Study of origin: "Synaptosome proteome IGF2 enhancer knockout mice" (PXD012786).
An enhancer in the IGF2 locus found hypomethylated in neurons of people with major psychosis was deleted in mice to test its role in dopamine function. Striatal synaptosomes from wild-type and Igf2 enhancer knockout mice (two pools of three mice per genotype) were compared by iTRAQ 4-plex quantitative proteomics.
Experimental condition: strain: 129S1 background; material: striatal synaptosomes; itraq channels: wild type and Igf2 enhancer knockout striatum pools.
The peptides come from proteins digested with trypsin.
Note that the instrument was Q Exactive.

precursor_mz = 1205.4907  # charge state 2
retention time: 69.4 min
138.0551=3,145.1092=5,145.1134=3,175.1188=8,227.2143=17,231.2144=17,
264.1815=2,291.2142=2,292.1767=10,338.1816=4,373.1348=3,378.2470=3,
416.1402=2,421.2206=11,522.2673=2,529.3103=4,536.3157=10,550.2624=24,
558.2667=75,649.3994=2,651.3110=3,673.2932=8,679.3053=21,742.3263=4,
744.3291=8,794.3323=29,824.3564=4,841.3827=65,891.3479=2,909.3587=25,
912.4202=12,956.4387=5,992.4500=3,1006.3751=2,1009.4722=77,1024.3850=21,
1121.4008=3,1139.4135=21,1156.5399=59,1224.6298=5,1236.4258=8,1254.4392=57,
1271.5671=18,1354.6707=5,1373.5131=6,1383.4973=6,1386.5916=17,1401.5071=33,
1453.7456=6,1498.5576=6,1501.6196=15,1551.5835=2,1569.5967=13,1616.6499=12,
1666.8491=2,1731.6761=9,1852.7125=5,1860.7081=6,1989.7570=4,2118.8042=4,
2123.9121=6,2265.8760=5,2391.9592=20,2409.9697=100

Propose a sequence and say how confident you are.
(itraq4)-FEEEDDDDDFPAPADGYYR (prob. 0.99)

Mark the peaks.
cleaved tag at 145.1092, y1 at 175.1188, a1 at 264.1815, b1 at 292.1767, y2 at 338.1816, b2 at 421.2206, a3 at 522.2673, b3 at 550.2624, y4 at 558.2667, a4 at 651.3110, y5 at 673.2932, b4 at 679.3053, y6 at 744.3291, b5 at 794.3323, y7-NH3 at 824.3564, y7 at 841.3827, b6-H2O at 891.3479, b6 at 909.3587, y8 at 912.4202, y9-NH3 at 992.4500, b7-H2O at 1006.3751, y9 at 1009.4722, b7 at 1024.3850, b8-H2O at 1121.4008, b8 at 1139.4135, y10 at 1156.5399, b9-H2O at 1236.4258, b9 at 1254.4392, y11 at 1271.5671, a10 at 1373.5131, b10-H2O at 1383.4973, y12 at 1386.5916, b10 at 1401.5071, b11 at 1498.5576, y13 at 1501.6196, b12-H2O at 1551.5835, b12 at 1569.5967, y14 at 1616.6499, y15 at 1731.6761, b15 at 1852.7125, y16 at 1860.7081, y17 at 1989.7570, y18 at 2118.8042, precursor at 2409.9697

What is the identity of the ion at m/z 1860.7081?
m/z 1860.7081 represents y16, namely the last 16 residues (EDDDDDFPAPADGYYR), charge 1+.

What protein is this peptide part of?
Synaptic vesicle glycoprotein 2A (Sv2a, Q9JIS5), residues 49 to 67.